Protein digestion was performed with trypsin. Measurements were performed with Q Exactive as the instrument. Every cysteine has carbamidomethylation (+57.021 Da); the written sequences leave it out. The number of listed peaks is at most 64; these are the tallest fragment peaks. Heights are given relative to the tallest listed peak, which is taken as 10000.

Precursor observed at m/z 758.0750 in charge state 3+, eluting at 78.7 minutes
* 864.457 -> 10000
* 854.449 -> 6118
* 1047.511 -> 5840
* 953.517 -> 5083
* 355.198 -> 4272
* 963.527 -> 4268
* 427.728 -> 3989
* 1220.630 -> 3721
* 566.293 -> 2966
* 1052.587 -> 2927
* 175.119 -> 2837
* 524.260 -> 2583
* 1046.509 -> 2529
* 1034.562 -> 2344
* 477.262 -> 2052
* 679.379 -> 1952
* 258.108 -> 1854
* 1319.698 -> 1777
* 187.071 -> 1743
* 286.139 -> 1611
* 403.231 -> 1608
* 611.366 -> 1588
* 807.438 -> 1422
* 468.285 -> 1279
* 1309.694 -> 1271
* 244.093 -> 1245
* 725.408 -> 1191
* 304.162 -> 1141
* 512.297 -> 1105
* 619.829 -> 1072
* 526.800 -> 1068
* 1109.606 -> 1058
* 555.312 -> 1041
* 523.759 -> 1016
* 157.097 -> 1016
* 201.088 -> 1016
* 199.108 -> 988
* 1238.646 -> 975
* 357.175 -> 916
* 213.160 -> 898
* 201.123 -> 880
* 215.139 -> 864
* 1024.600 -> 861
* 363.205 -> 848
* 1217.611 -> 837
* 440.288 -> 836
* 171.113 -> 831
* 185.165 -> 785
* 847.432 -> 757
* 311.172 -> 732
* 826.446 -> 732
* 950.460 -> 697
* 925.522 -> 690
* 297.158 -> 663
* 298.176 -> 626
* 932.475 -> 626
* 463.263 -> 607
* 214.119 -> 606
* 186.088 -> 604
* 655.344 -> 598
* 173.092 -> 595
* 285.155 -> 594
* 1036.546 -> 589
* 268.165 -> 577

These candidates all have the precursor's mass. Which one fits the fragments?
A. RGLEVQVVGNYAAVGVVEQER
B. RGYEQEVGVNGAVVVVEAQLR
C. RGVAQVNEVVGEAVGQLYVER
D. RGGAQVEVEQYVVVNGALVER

Best fit: C

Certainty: almost certain, 99%
What each peak is:
- 157.097: int GV
- 171.113: int VA
- 173.092: int EA-CO
- 175.119: y1
- 186.088: int GQ
- 187.071: int GE
- 201.088: int EA
- 214.119: int VN
- 244.093: int NE
- 258.108: int GEA
- 285.155: int VGQ
- 286.139: int VGE
- 304.162: y2
- 357.175: int VGEA
- 363.205: b7++
- 403.231: y3
- 427.728: b8++
- 477.262: b9++
- 512.297: b5
- 526.800: b10++
- 555.312: b11++
- 566.293: y4
- 611.366: b6
- 619.829: b12++
- 655.344: b13++
- 679.379: y5
- 725.408: b7
- 807.438: y6
- 847.432: y7-NH3
- 854.449: b8
- 864.457: y7
- 925.522: a9
- 953.517: b9
- 963.527: y8
- 1034.562: y9
- 1052.587: b10
- 1109.606: b11
- 1220.630: y11
- 1238.646: b12
- 1309.694: b13
- 1319.698: y12